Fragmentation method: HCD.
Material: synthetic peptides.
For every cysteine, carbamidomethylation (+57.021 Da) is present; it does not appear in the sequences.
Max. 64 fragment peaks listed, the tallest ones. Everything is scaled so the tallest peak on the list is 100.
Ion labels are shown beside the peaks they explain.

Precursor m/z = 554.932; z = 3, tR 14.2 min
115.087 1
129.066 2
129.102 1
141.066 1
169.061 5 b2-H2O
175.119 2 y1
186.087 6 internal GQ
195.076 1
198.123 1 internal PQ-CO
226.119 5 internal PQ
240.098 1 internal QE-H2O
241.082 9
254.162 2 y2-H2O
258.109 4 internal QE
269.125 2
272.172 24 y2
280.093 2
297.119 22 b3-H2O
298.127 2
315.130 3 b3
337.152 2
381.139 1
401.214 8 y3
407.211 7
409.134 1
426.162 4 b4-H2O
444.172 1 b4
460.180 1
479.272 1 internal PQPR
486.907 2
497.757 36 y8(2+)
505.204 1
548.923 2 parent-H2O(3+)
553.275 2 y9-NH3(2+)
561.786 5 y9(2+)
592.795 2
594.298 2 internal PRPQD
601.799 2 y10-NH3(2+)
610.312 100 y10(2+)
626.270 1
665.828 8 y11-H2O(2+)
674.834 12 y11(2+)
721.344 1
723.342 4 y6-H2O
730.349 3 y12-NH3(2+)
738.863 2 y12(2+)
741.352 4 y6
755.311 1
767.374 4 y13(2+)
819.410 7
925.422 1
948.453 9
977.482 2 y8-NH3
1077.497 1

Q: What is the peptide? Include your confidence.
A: EGQEPQPRPQDEPR 0.99

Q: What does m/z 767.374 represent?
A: The annotation at m/z 767.374 is y13(2+), which stands for the last 13 residues (GQEPQPRPQDEPR), charge 2+.

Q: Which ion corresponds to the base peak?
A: The ion at m/z 610.312 is y10(2+), corresponding to the last 10 residues (PQPRPQDEPR), charge 2+.